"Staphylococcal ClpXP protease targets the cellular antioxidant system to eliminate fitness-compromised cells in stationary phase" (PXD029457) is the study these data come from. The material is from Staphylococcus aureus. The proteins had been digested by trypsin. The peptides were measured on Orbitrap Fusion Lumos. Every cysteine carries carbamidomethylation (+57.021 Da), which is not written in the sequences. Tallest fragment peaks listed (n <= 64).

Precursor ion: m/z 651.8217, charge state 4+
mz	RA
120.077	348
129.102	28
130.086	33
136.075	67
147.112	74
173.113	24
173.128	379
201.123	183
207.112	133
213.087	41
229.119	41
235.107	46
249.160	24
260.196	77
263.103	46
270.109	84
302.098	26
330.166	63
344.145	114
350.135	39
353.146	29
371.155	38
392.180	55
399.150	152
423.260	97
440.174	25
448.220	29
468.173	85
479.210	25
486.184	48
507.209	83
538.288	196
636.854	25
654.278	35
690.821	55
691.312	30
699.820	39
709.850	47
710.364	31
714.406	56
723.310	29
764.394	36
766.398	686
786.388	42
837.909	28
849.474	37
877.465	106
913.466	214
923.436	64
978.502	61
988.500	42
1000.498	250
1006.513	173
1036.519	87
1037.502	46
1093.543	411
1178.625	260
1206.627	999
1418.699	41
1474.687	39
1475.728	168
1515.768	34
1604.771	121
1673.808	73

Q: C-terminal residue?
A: Lysine, i.e. K.

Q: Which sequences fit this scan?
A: SLEYGVHHLGLPN(deam)GESFDLDYIK 95%

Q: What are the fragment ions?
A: 129.102 (y1-H2O) | 130.086 (y1-NH3) | 136.075 (imm(Y)) | 147.112 (y1) | 173.128 (a2) | 201.123 (b2) | 207.112 (int(SF-CO)) | 213.087 (int(PN(deam))) | 229.119 (int(DL)) | 235.107 (int(SF)) | 260.196 (y2) | 263.103 (int(FD)) | 270.109 (int(PN(deam)G)) | 302.098 (int(N(deam)GE)) | 330.166 (b3) | 344.145 (int(DLD)) | 350.135 (int(EYG)) | 392.180 (int(LDY)) | 399.150 (int(PN(deam)GE)) | 423.260 (y3) | 486.184 (int(PN(deam)GES)) | 507.209 (int(DLDY)) | 538.288 (y4) | 690.821 (y12-H2O++) | 691.312 (y12-NH3++) | 699.820 (y12++) | 709.850 (b13++) | 766.398 (y6) | 913.466 (y7) | 923.436 (b8) | 1000.498 (y8) | 1036.519 (b9) | 1093.543 (b10) | 1178.625 (a11) | 1206.627 (b11) | 1418.699 (b13) | 1475.728 (b14) | 1604.771 (b15)

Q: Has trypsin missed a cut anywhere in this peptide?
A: None present.